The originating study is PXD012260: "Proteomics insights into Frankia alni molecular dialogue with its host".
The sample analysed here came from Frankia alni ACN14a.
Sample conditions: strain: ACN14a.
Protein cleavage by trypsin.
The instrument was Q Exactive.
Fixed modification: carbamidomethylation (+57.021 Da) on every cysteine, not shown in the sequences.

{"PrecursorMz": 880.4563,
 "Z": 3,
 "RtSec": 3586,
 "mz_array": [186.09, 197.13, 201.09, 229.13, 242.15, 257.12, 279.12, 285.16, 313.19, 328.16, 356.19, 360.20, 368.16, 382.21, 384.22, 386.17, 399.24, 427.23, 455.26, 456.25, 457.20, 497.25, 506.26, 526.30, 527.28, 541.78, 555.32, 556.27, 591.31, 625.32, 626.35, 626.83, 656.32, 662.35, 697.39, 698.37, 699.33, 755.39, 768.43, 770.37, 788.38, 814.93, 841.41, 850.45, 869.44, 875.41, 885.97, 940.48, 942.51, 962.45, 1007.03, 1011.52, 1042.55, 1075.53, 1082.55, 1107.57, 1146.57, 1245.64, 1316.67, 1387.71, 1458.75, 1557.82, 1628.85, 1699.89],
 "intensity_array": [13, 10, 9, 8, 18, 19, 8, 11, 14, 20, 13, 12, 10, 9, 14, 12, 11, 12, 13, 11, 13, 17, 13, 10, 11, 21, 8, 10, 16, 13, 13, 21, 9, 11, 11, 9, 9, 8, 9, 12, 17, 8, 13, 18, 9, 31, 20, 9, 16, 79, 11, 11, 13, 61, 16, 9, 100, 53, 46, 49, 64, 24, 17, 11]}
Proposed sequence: VAAGGAEAELAAAVAAAVALSSYQHNAR (prob. 99%)
Chemical formula: C113H183N35O38
Precursor error: +0.3 ppm
Share of listed intensity explained: 71%
Bond coverage: 22 of 27
Source protein: Acyl-CoA dehydrogenase (FRAAL3976, Q0RIP9)
Measured neutral mass: 2638.347 Da
Order not shown by the fragments: V1-A3, N26-R28
Assigned peaks: y10+ 1146.57, y8+ 962.45, y14+ 1458.75, y9+ 1075.53, y11+ 1245.64, y13+ 1387.71, y12+ 1316.67, y7+ 875.41, y15+ 1557.82, y18++ 885.97, internal AAGG 257.12, y17++ 850.45, b3+ 242.15, y6+ 788.38, y16+ 1628.85, y4+ 497.25, b13+ 1082.55, y19++ 942.51, internal AAAV 313.19, y21++ 1042.55, internal NA 186.09, y5+ 625.32, b5+ 356.19, y3+ 360.20, b6+ 427.23, b12+ 1011.52, y17+ 1699.89, y20++ 1007.03, a6+ 399.24, b7+ 556.27, b11+ 940.48, internal AE 201.09, b10+ 869.44, y16++ 814.93, y2-NH3+ 229.13